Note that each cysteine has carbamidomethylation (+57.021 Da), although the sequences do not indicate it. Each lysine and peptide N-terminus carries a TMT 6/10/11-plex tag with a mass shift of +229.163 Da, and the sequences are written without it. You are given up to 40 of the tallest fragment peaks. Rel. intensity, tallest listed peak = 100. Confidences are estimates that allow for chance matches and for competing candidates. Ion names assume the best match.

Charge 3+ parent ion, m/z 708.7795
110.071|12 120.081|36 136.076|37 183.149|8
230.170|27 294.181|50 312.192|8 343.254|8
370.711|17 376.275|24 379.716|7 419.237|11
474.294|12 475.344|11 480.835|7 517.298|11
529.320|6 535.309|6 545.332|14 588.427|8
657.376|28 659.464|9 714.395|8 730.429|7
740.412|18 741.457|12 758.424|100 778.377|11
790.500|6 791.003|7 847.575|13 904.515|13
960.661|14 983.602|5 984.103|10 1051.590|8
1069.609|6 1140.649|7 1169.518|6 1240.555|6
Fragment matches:
- 136.076: imm Y
- 120.081: imm F
- 230.170: cleaved tag
- 376.275: y1
- 545.332: b3
- 960.661: y5
- 847.575: y4
- 904.515: b6
- 741.457: b5
- 474.294: b2
- 1051.590: b7
- 343.254: b1
- 791.003: y10++ 13C
- 480.835: y5++
- 790.500: y10++
Peptide: IMAPVYFILGGKK (0.99)
Elemental formula: C94[13C]12H173N18[15N]3O21S; Calculated mass: 2123.3149 Da; Precursor error: +0.8 ppm; Matched intensity: 39%; Cleavages seen: 9 of 12; From protein: Acid ceramidase (Asah1, Q9WV54); Protein positions: 274-286; Organism: Mus musculus; Stretches of unproven order: P4-V5, G10-K12
Likely also present: SETSGSFEDALLAIVK, charge 3, m/z 709.07; its peaks: y2 475.344, y3 588.427, y4 659.464, b6 778.377, b9 1169.518, b10 1240.555

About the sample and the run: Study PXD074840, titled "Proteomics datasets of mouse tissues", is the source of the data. Species: Mus musculus. The sample: strain: C57BL/6N; sex: male and female mixed in TMT set. The sample was digested using trypsin. Fragmentation was carried out by HCD, with Orbitrap Exploris 240 as the instrument.